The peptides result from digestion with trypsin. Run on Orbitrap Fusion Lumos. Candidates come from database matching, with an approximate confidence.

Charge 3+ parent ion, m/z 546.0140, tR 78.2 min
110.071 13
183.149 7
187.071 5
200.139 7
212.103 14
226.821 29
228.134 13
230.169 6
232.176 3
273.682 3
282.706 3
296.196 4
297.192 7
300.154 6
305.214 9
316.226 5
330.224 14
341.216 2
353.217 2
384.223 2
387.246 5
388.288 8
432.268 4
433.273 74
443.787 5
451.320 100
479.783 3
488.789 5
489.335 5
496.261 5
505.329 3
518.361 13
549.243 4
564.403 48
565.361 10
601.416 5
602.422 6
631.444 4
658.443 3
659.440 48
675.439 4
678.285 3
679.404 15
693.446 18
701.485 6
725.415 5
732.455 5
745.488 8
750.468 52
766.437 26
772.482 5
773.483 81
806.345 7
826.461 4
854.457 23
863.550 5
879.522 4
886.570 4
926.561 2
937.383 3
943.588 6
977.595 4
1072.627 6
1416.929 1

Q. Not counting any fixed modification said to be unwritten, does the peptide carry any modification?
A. Yes, record a TMTpro tag on the N-terminus and a TMTpro tag on K9.

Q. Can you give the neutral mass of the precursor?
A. The expression (m/z − 1.00728) × 3 evaluates to 1635.020 Da.

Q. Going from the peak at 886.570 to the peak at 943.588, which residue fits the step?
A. The spacing comes out at 57.018. That corresponds to glycine (G), residue mass 57.021.

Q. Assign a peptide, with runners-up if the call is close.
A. [TMTpro]-QIINIGELK[TMTpro]
Match probability: 0.99

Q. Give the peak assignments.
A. 451.320 y1+ +K[TMTpro]; 564.403 y2+ +L; 282.706 y2++; 693.446 y3+ +E; 750.468 y4+ +G; 863.550 y5+ +I; 977.595 y6+ +N; 433.273 b1+ +[TMTpro]-Q; 659.440 b3+ +II; 773.483 b4+ +N; 886.570 b5+ +I; 943.588 b6+ +G; 1072.627 b7+ +E; 675.439 y3-H2O+; 732.455 y4-H2O+; 926.561 b6-NH3+; 518.361 a2+; 631.444 a3+; 745.488 a4+; 187.071 int(GE); 200.139 int(IN-CO); 228.134 int(IN); 300.154 int(IGE); 341.216 int(IIN); 305.214 whole tag

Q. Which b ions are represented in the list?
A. b1, b3, b4, b5, b6 and b7.

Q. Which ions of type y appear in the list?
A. y1, y2, y3, y4, y5 and y6.

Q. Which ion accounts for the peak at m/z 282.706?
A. The peak at m/z 282.706 is the ion y2++, which here means the last 2 residues (LK), charge 2+.

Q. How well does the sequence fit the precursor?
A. The theoretical value, m/z 546.0145, yields a relative error of -0.9 ppm.